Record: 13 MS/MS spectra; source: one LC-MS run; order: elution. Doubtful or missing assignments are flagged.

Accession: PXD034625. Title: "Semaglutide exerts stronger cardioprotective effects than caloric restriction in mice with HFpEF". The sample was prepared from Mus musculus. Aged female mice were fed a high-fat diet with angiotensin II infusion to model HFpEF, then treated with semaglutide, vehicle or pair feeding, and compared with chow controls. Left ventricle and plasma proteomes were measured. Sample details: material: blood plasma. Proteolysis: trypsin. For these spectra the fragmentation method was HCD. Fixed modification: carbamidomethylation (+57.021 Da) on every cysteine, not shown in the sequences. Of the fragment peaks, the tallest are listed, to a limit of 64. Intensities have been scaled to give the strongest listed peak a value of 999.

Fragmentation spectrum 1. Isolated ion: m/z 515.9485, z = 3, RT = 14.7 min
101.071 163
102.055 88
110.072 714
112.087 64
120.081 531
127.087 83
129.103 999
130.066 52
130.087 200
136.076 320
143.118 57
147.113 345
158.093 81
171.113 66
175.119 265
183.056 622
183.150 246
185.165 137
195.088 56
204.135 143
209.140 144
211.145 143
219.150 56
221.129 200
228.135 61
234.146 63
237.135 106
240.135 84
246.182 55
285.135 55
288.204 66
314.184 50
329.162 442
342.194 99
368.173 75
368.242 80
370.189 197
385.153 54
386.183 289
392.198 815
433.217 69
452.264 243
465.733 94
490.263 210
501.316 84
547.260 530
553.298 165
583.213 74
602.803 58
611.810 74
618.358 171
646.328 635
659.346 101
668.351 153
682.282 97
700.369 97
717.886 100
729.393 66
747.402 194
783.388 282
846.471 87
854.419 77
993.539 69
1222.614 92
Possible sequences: not identified

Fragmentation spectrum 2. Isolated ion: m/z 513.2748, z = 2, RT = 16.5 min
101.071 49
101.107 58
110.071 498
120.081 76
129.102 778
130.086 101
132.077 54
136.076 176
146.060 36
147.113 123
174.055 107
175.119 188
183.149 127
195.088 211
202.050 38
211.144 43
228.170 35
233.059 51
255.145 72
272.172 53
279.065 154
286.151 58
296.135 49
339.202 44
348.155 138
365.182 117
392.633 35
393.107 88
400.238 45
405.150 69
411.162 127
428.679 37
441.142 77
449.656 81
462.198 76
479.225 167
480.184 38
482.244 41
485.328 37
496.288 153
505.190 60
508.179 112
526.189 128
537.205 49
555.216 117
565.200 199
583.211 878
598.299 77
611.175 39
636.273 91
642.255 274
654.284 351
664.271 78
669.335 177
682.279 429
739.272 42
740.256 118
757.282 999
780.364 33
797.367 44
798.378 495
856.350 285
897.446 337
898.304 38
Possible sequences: none found

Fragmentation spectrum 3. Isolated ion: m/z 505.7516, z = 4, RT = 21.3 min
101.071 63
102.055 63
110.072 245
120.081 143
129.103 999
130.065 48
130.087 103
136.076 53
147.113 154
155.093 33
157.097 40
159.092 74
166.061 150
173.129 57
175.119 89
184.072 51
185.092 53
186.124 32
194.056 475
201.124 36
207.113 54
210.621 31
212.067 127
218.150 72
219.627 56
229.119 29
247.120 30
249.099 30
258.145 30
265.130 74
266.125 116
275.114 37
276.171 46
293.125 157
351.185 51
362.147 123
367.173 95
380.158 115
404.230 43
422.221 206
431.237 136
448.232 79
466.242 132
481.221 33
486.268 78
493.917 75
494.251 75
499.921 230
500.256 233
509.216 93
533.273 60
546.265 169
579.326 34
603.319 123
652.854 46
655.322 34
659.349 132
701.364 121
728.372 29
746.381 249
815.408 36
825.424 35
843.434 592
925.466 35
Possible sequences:
  HQTVLD[Dehydrated]NTEGKNPAEWAK | possible, 45%
  HQTVLDNT[Dehydrated]EGKNPAEWAK | unlikely, 30%
  HQTVLDNTE[Dehydrated]GKNPAEWAK | unlikely, 10%
These differ only in where the modification sits.
Assignments (first sequence):
101.071 63 Imm-Q
102.055 63 Imm-E
110.072 245 Imm-H
120.081 143 ?
129.103 999 y1-H2O
130.065 48 ?
130.087 103 y1-NH3
136.076 53 ?
147.113 154 y1
155.093 33 ?
157.097 40 ?
159.092 74 Imm-W
166.061 150 ?
173.129 57 ?
175.119 89 ?
184.072 51 ?
185.092 53 ?
186.124 32 ?
194.056 475 ?
201.124 36 y2-NH3
207.113 54 ?
210.621 31 ?
212.067 127 ?
218.150 72 y2
219.627 56 ?
229.119 29 ?
247.120 30 ?
249.099 30 b2-NH3
258.145 30 ?
265.130 74 ?
266.125 116 b2
275.114 37 ?
276.171 46 ?
293.125 157 ?
351.185 51 y6(2+)
362.147 123 ?
367.173 95 b3
380.158 115 ?
404.230 43 y3
422.221 206 ?
431.237 136 ?
448.232 79 b4-H2O
466.242 132 b4
481.221 33 ?
486.268 78 ?
493.917 75 ?
494.251 75 ?
499.921 230 ?
500.256 233 ?
509.216 93 ?
533.273 60 y4
546.265 169 ?
579.326 34 b5
603.319 123 ?
652.854 46 ?
655.322 34 ?
659.349 132 ?
701.364 121 y6
728.372 29 ?
746.381 249 ?
815.408 36 y7
825.424 35 ?
843.434 592 ?
925.466 35 ?

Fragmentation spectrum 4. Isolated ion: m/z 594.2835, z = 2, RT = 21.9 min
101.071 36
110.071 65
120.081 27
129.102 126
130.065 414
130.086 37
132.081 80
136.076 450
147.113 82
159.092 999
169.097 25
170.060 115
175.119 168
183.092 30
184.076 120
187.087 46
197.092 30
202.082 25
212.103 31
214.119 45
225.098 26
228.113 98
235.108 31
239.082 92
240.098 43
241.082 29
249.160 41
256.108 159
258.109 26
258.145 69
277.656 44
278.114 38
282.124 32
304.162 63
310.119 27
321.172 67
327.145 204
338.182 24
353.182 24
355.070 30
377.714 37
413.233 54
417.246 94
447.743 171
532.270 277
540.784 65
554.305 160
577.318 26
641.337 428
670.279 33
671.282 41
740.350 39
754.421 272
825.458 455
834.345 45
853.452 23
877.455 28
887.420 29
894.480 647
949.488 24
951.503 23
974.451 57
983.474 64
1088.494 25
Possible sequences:
  VNSFM[Dioxidation]STLEK | possible, 40%
Assignments:
101.071 36 ?
110.071 65 ?
120.081 27 Imm-F
129.102 126 y1-H2O
130.065 414 ?
130.086 37 y1-NH3
132.081 80 ?
136.076 450 ?
147.113 82 y1
159.092 999 ?
169.097 25 ?
170.060 115 ?
175.119 168 ?
183.092 30 ?
184.076 120 ?
187.087 46 ?
197.092 30 b2-NH3
202.082 25 ?
212.103 31 ?
214.119 45 b2
225.098 26 ?
228.113 98 ?
235.108 31 ?
239.082 92 ?
240.098 43 ?
241.082 29 ?
249.160 41 ?
256.108 159 ?
258.109 26 ?
258.145 69 y2-H2O
277.656 44 ?
278.114 38 ?
282.124 32 ?
304.162 63 ?
310.119 27 ?
321.172 67 ?
327.145 204 ?
338.182 24 ?
353.182 24 ?
355.070 30 ?
377.714 37 ?
413.233 54 ?
417.246 94 ?
447.743 171 ?
532.270 277 ?
540.784 65 ?
554.305 160 ?
577.318 26 y5
641.337 428 ?
670.279 33 ?
671.282 41 ?
740.350 39 y6
754.421 272 ?
825.458 455 ?
834.345 45 ?
853.452 23 ?
877.455 28 ?
887.420 29 y7
894.480 647 ?
949.488 24 ?
951.503 23 ?
974.451 57 y8
983.474 64 ?
1088.494 25 y9

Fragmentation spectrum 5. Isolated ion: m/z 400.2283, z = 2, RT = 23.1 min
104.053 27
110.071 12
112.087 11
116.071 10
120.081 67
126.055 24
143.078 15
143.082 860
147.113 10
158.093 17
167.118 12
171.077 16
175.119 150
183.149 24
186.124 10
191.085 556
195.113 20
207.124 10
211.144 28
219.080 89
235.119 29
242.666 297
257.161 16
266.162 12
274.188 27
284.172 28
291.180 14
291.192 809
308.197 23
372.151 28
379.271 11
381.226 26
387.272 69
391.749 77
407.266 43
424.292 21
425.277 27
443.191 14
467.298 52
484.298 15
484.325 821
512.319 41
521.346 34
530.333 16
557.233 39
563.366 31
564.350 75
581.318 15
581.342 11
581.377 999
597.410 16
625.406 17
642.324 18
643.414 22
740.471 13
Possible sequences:
  SMPPIVR | confident, 99%
Modified residues: none
Precursor error: -0.2 ppm
Matched intensity: 72%
Assignments:
104.053 27 Imm-M
110.071 12 ?
112.087 11 Imm-R-NH3
116.071 10 ?
120.081 67 ?
126.055 24 ?
143.078 15 ?
143.082 860 ?
147.113 10 ?
158.093 17 y1-NH3
167.118 12 internal PP-CO
171.077 16 ?
175.119 150 y1
183.149 24 internal PI-CO
186.124 10 ?
191.085 556 a2
195.113 20 internal PP
207.124 10 ?
211.144 28 internal PI
219.080 89 b2
235.119 29 ?
242.666 297 y4(2+)
257.161 16 y2-NH3
266.162 12 ?
274.188 27 y2
284.172 28 ?
291.180 14 ?
291.192 809 y5(2+)
308.197 23 internal PPI
372.151 28 ?
379.271 11 ?
381.226 26 ?
387.272 69 y3
391.749 77 ?
407.266 43 internal PPIV
424.292 21 ?
425.277 27 ?
443.191 14 ?
467.298 52 y4-NH3
484.298 15 ?
484.325 821 y4
512.319 41 ?
521.346 34 ?
530.333 16 ?
557.233 39 ?
563.366 31 ?
564.350 75 y5-NH3
581.318 15 ?
581.342 11 ?
581.377 999 y5
597.410 16 ?
625.406 17 ?
642.324 18 ?
643.414 22 ?
740.471 13 ?

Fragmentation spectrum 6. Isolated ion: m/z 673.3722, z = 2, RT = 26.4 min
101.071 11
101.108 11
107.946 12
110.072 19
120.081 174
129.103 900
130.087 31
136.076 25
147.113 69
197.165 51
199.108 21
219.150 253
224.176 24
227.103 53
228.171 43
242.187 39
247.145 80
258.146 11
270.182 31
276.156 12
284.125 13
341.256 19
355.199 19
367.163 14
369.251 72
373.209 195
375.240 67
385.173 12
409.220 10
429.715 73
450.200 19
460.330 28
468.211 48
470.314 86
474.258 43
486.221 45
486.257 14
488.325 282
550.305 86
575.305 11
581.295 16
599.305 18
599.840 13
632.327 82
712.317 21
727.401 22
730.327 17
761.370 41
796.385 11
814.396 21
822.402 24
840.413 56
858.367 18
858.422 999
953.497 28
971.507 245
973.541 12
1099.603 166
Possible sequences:
  FVKLPEGTTPEK | confident, 99%
Modified residues: none
Precursor error: +0.7 ppm
Matched intensity: 90%
Species: Mus musculus
Assignments:
101.071 11 ?
101.108 11 Imm-K
107.946 12 ?
110.072 19 ?
120.081 174 Imm-F
129.103 900 y1-H2O
130.087 31 y1-NH3
136.076 25 ?
147.113 69 y1
197.165 51 ?
199.108 21 internal TP
219.150 253 a2
224.176 24 ?
227.103 53 internal PE
228.171 43 internal VK
242.187 39 internal KL
247.145 80 b2
258.146 11 y2-H2O
270.182 31 ?
276.156 12 y2
284.125 13 internal PEG
341.256 19 internal VKL
355.199 19 y3-H2O
367.163 14 ?
369.251 72 ?
373.209 195 y3
375.240 67 b3
385.173 12 internal PEGT
409.220 10 ?
429.715 73 y8(2+)
450.200 19 ?
460.330 28 a4
468.211 48 ?
470.314 86 b4-H2O
474.258 43 y4
486.221 45 internal PEGTT
486.257 14 y9(2+)
488.325 282 b4
550.305 86 y10(2+)
575.305 11 y5
581.295 16 ?
599.305 18 ?
599.840 13 y11(2+)
632.327 82 y6
712.317 21 ?
727.401 22 ?
730.327 17 ?
761.370 41 y7
796.385 11 ?
814.396 21 ?
822.402 24 ?
840.413 56 y8-H2O
858.367 18 ?
858.422 999 y8
953.497 28 y9-H2O
971.507 245 y9
973.541 12 b9
1099.603 166 y10

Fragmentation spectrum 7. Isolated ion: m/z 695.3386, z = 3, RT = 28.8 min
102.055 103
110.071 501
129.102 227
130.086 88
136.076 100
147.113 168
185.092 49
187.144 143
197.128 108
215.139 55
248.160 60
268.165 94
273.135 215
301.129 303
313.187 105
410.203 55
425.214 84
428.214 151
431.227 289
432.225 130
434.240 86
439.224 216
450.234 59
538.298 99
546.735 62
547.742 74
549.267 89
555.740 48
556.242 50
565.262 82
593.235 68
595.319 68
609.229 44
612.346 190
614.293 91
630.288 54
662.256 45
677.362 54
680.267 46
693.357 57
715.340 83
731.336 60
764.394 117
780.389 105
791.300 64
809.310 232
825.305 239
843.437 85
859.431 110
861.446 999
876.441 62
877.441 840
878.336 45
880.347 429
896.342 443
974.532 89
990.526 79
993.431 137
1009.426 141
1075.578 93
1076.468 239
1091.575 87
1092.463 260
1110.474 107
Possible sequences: none found

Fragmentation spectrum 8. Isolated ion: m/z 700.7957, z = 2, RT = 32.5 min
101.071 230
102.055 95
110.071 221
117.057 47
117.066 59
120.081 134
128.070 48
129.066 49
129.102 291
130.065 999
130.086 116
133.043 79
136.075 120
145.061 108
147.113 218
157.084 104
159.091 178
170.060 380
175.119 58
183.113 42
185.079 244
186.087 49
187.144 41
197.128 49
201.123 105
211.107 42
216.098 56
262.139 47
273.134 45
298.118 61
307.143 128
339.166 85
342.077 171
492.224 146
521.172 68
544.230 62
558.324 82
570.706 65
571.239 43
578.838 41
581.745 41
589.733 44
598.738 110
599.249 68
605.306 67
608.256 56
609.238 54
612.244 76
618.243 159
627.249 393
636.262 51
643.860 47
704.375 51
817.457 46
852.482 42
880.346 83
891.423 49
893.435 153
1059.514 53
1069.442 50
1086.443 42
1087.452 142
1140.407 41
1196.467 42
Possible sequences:
  WQSEIVIGQCK + an iron(III) ion in place of three protons (+52.911 Da) (site open) | probable, 90%
Species: Mus musculus
Assignments:
101.071 230 Imm-Q
102.055 95 ?
110.071 221 ?
117.057 47 ?
117.066 59 ?
120.081 134 ?
128.070 48 ?
129.066 49 ?
129.102 291 y1-H2O
130.065 999 ?
130.086 116 y1-NH3
133.043 79 Imm-C(cam)
136.075 120 ?
145.061 108 ?
147.113 218 y1
157.084 104 ?
159.091 178 Imm-W
170.060 380 ?
175.119 58 ?
183.113 42 ?
185.079 244 ?
186.087 49 ?
187.144 41 ?
197.128 49 ?
201.123 105 ?
211.107 42 ?
216.098 56 ?
262.139 47 ?
273.134 45 ?
298.118 61 b2-NH3
307.143 128 y2
339.166 85 ?
342.077 171 ?
492.224 146 y4
521.172 68 ?
544.230 62 ?
558.324 82 ?
570.706 65 ?
571.239 43 ?
578.838 41 ?
581.745 41 ?
589.733 44 ?
598.738 110 ?
599.249 68 ?
605.306 67 y5
608.256 56 ?
609.238 54 ?
612.244 76 ?
618.243 159 ?
627.249 393 ?
636.262 51 ?
643.860 47 ?
704.375 51 y6
817.457 46 y7
852.482 42 ?
880.346 83 ?
891.423 49 ?
893.435 153 ?
1059.514 53 ?
1069.442 50 ?
1086.443 42 y9
1087.452 142 ?
1140.407 41 ?
1196.467 42 ?

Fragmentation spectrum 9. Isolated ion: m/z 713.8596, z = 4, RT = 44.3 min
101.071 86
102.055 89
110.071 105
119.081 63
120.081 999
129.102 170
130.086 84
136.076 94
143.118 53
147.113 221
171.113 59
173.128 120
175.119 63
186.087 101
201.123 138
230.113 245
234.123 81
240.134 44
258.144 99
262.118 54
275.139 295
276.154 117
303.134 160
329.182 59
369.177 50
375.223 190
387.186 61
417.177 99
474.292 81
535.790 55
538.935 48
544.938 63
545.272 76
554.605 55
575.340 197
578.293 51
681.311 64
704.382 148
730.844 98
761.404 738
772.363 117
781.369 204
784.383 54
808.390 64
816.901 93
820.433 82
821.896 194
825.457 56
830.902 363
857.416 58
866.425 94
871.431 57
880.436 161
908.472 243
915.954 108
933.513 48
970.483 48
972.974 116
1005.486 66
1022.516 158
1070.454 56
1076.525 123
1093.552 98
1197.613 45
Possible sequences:
  [Delta:H(2)C(2)]-EFNSDKEGHKYVTVVANFGETVVEK | probable, 85%
Modified residues: an acetaldehyde adduct on the N-terminus
Precursor error: +2.3 ppm
Matched intensity: 81%
Species: Mus musculus
Assignments:
101.071 86 ?
102.055 89 Imm-E
110.071 105 Imm-H
119.081 63 ?
120.081 999 Imm-F
129.102 170 y1-H2O
130.086 84 y1-NH3
136.076 94 Imm-Y
143.118 53 internal VA-CO
147.113 221 y1
171.113 59 internal VA
173.128 120 internal VT-CO
175.119 63 ?
186.087 101 internal AN
201.123 138 internal VT
230.113 245 ?
234.123 81 internal FN-CO
240.134 44 ?
258.144 99 y2-H2O
262.118 54 internal FN
275.139 295 a2
276.154 117 y2
303.134 160 b2
329.182 59 ?
369.177 50 ?
375.223 190 y3
387.186 61 internal GETV
417.177 99 b3
474.292 81 y4
535.790 55 ?
538.935 48 ?
544.938 63 ?
545.272 76 ?
554.605 55 ?
575.340 197 y5
578.293 51 ?
681.311 64 b11(2+)
704.382 148 y6
730.844 98 b12(2+)
761.404 738 y7
772.363 117 b13-H2O(2+)
781.369 204 b13(2+)
784.383 54 ?
808.390 64 ?
816.901 93 ?
820.433 82 ?
821.896 194 b14-H2O(2+)
825.457 56 ?
830.902 363 b14(2+)
857.416 58 ?
866.425 94 ?
871.431 57 b15-H2O(2+)
880.436 161 b15(2+)
908.472 243 y8
915.954 108 b16(2+)
933.513 48 ?
970.483 48 ?
972.974 116 b17(2+)
1005.486 66 y9-NH3
1022.516 158 y9
1070.454 56 b9
1076.525 123 y10-NH3
1093.552 98 y10
1197.613 45 ?

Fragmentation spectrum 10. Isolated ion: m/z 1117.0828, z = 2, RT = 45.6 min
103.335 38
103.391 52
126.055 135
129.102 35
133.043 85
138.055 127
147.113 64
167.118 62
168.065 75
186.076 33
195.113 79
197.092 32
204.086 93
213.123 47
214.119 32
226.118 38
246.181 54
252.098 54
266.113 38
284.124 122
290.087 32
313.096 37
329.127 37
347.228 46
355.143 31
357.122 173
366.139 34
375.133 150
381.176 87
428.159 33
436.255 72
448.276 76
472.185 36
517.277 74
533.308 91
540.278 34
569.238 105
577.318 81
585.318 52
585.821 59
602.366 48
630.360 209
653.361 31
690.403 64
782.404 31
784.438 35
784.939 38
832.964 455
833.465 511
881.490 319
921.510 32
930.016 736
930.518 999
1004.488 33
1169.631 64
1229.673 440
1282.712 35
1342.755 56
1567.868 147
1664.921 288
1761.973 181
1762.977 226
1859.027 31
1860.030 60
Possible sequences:
  [Delta:H(2)C(2)]-TSCPPPPQIPNTQVIETTVK | likely, 80%
Assignments:
103.335 38 ?
103.391 52 ?
126.055 135 ?
129.102 35 y1-H2O
133.043 85 Imm-C(cam)
138.055 127 ?
147.113 64 y1
167.118 62 internal PP-CO
168.065 75 ?
186.076 33 ?
195.113 79 internal PP
197.092 32 b2-H2O
204.086 93 ?
213.123 47 ?
214.119 32 ?
226.118 38 internal PQ
246.181 54 y2
252.098 54 ?
266.113 38 ?
284.124 122 ?
290.087 32 ?
313.096 37 ?
329.127 37 ?
347.228 46 y3
355.143 31 internal CPP
357.122 173 b3-H2O
366.139 34 ?
375.133 150 b3
381.176 87 ?
428.159 33 ?
436.255 72 internal PPQI
448.276 76 y4
472.185 36 b4
517.277 74 internal PPPPQ
533.308 91 internal PPPQI
540.278 34 internal PNTQV
569.238 105 b5
577.318 81 y5
585.318 52 ?
585.821 59 ?
602.366 48 ?
630.360 209 internal PPPPQI
653.361 31 internal PNTQVI
690.403 64 y6
782.404 31 ?
784.438 35 y14(2+)
784.939 38 y14(2+) iso1
832.964 455 y15(2+)
833.465 511 y15(2+) iso1
881.490 319 y16(2+)
921.510 32 y17-NH3(2+)
930.016 736 y17(2+)
930.518 999 y17(2+) iso1
1004.488 33 b9
1169.631 64 ?
1229.673 440 y11
1282.712 35 ?
1342.755 56 y12
1567.868 147 y14
1664.921 288 y15
1761.973 181 y16
1762.977 226 y16 iso1
1859.027 31 y17
1860.030 60 y17 iso1

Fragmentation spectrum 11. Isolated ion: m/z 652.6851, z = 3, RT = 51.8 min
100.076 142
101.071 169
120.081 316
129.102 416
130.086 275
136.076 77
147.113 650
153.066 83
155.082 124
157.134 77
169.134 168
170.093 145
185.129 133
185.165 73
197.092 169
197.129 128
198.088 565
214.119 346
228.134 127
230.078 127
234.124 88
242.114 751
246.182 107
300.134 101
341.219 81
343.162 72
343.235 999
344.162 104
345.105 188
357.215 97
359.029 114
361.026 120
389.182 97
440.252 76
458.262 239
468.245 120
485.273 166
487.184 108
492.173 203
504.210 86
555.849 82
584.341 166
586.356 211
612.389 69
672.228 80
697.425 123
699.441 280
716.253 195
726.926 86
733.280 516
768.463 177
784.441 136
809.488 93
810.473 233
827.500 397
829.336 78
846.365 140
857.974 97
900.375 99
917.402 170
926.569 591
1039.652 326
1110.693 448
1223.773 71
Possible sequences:
  [Delta:H(2)C(2)]-TNFDNDIALVQLKDPVK | probable, 85%
Modified residues: an acetaldehyde adduct on the N-terminus
Precursor error: -1.5 ppm
Matched intensity: 81%
Assignments:
100.076 142 a1
101.071 169 Imm-Q
120.081 316 Imm-F
129.102 416 y1-H2O
130.086 275 y1-NH3
136.076 77 ?
147.113 650 y1
153.066 83 ?
155.082 124 ?
157.134 77 internal IA-CO
169.134 168 internal PV-CO
170.093 145 ?
185.129 133 internal IA
185.165 73 ?
197.092 169 ?
197.129 128 internal PV
198.088 565 ?
214.119 346 a2
228.134 127 internal VQ
230.078 127 internal DN
234.124 88 ?
242.114 751 b2
246.182 107 y2
300.134 101 ?
341.219 81 y6-H2O(2+)
343.162 72 internal NDI
343.235 999 y3
344.162 104 ?
345.105 188 internal DND
357.215 97 internal LKD
359.029 114 ?
361.026 120 ?
389.182 97 b3
440.252 76 y4-H2O
458.262 239 y4
468.245 120 ?
485.273 166 internal QLKD
487.184 108 b4-NH3
492.173 203 internal FDND
504.210 86 b4
555.849 82 y10(2+)
584.341 166 ?
586.356 211 y5
612.389 69 y11(2+)
672.228 80 ?
697.425 123 ?
699.441 280 y6
716.253 195 b6-NH3
726.926 86 y13(2+)
733.280 516 b6
768.463 177 ?
784.441 136 y14(2+)
809.488 93 y7-H2O
810.473 233 y7-NH3
827.500 397 y7
829.336 78 b7-NH3
846.365 140 b7
857.974 97 y15(2+)
900.375 99 b8-NH3
917.402 170 b8
926.569 591 y8
1039.652 326 y9
1110.693 448 y10
1223.773 71 y11

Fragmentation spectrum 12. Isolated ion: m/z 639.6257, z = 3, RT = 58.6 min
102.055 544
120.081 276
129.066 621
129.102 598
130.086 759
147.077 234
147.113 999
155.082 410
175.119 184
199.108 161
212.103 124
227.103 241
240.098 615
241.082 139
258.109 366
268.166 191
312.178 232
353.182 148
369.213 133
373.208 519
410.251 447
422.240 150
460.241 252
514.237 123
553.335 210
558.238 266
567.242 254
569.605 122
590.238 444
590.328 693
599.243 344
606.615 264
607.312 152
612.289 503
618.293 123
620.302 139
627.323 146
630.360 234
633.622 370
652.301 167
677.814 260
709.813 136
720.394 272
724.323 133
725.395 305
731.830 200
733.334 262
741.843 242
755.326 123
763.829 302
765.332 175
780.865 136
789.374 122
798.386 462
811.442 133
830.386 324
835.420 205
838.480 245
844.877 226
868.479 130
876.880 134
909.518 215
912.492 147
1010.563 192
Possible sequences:
  EQLQDM[Oxidation]GLIDLFSPEK + a calcium ion in place of two protons (+37.947 Da) (site open) | probable, 90%
Species: Mus musculus
Assignments:
102.055 544 a1
120.081 276 Imm-F
129.066 621 ?
129.102 598 y1-H2O
130.086 759 y1-NH3
147.077 234 ?
147.113 999 y1
155.082 410 ?
175.119 184 ?
199.108 161 ?
212.103 124 ?
227.103 241 ?
240.098 615 b2-H2O
241.082 139 b2-NH3
258.109 366 b2
268.166 191 ?
312.178 232 ?
353.182 148 b3-H2O
369.213 133 ?
373.208 519 y3
410.251 447 ?
422.240 150 ?
460.241 252 y4
514.237 123 ?
553.335 210 ?
558.238 266 ?
567.242 254 ?
569.605 122 ?
590.238 444 ?
590.328 693 ?
599.243 344 ?
606.615 264 ?
607.312 152 y5
612.289 503 ?
618.293 123 parent-CH4SO(3+)
620.302 139 ?
627.323 146 ?
630.360 234 ?
633.622 370 parent-H2O(3+)
652.301 167 ?
677.814 260 y12-CH4SO(2+)
709.813 136 y12(2+)
720.394 272 y6
724.323 133 ?
725.395 305 ?
731.830 200 ?
733.334 262 ?
741.843 242 ?
755.326 123 ?
763.829 302 ?
765.332 175 y13-NH3(2+)
780.865 136 ?
789.374 122 ?
798.386 462 y14-CH4SO(2+)
811.442 133 ?
830.386 324 y14(2+)
835.420 205 y7
838.480 245 ?
844.877 226 ?
868.479 130 ?
876.880 134 ?
909.518 215 ?
912.492 147 ?
1010.563 192 ?

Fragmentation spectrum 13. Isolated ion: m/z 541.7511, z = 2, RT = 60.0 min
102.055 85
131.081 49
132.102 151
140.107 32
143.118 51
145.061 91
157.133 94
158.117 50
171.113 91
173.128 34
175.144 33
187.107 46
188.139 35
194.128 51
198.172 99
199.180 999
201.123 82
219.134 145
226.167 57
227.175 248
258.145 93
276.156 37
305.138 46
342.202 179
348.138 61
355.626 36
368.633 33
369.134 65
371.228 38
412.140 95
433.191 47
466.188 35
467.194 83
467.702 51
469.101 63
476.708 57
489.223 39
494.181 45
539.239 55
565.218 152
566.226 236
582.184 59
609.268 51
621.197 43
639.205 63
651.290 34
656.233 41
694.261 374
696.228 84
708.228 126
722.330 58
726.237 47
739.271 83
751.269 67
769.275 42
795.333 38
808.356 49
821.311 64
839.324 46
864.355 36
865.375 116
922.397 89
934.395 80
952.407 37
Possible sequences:
  LLDVAELGSL + an iron(III) ion in place of three protons (+52.911 Da) (site open) | probable, 90%
Species: Mus musculus
Assignments:
102.055 85 Imm-E
131.081 49 ?
132.102 151 y1
140.107 32 ?
143.118 51 internal VA-CO
145.061 91 internal GS
157.133 94 ?
158.117 50 ?
171.113 91 internal VA
173.128 34 ?
175.144 33 ?
187.107 46 ?
188.139 35 ?
194.128 51 ?
198.172 99 ?
199.180 999 a2
201.123 82 y2-H2O
219.134 145 y2
226.167 57 ?
227.175 248 b2
258.145 93 y3-H2O
276.156 37 y3
305.138 46 ?
342.202 179 ?
348.138 61 ?
355.626 36 ?
368.633 33 ?
369.134 65 ?
371.228 38 y4-H2O
412.140 95 ?
433.191 47 ?
466.188 35 a4
467.194 83 ?
467.702 51 ?
469.101 63 ?
476.708 57 ?
489.223 39 ?
494.181 45 b4
539.239 55 ?
565.218 152 b5
566.226 236 ?
582.184 59 ?
609.268 51 ?
621.197 43 ?
639.205 63 ?
651.290 34 ?
656.233 41 ?
694.261 374 b6
696.228 84 ?
708.228 126 ?
722.330 58 ?
726.237 47 ?
739.271 83 ?
751.269 67 ?
769.275 42 ?
795.333 38 ?
808.356 49 ?
821.311 64 ?
839.324 46 ?
864.355 36 ?
865.375 116 ?
922.397 89 ?
934.395 80 ?
952.407 37 ?